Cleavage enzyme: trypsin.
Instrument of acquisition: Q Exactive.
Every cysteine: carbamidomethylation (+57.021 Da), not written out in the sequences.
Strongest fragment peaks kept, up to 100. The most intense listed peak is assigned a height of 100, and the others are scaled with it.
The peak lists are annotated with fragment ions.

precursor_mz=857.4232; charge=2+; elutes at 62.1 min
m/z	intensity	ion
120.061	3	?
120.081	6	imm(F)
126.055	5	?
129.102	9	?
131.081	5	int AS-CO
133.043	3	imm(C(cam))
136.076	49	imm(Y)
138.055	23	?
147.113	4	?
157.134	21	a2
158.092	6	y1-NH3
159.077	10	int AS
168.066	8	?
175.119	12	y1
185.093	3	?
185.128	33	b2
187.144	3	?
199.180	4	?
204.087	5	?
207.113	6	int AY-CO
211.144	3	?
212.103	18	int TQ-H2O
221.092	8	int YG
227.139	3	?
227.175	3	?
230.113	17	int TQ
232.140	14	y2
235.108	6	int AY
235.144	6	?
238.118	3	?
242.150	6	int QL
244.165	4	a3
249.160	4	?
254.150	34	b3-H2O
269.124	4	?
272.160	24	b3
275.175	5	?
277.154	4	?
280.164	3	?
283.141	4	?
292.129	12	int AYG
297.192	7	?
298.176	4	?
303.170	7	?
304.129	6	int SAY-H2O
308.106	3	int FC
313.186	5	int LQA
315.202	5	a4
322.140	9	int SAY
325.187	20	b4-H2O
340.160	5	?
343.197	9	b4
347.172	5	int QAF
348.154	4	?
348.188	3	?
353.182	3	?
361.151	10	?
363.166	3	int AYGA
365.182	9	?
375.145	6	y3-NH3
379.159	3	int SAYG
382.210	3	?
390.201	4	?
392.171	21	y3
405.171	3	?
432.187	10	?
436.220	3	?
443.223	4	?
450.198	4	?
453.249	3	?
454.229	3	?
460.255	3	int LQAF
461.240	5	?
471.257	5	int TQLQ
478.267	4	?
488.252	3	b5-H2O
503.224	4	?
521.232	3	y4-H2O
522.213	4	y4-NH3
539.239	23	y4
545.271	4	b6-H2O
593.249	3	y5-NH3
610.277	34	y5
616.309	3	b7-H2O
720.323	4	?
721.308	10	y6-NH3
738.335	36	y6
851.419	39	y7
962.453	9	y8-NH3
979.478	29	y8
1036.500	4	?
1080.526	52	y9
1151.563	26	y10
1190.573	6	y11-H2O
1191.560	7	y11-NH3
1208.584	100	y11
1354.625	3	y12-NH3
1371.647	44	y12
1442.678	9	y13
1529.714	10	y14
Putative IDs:
1) LASAYGATQLQAFCGR | 99%
PTMs: only the fixed ones
Chemical formula: C74H116N22O23S
Backbone bonds with an ion: 14 of 15
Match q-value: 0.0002
Measured neutral mass: 1712.832 Da
Residues the ladder does not order: L1-A2